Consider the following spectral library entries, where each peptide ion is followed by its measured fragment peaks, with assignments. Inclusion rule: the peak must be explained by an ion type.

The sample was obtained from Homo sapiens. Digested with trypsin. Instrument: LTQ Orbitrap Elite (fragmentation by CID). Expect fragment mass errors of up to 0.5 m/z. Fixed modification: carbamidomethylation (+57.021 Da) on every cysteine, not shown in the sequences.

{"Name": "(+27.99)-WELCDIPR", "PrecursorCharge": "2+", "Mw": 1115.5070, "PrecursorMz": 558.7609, "mz_array": [272.1,660.4,845.4,773.3,500.3,732.4,457.3,215.2,617.4,733.4], "intensity_array": [100,92,66,64,38,31,23,19,14,10], "ion": ["y(2)+","y(5)+","b(6)+","y(6)+","y(4)+","b(5)+","b(3)+","b(1)+","b(4)+","b(5)+ isotope"]}
Estimated confidence: 90%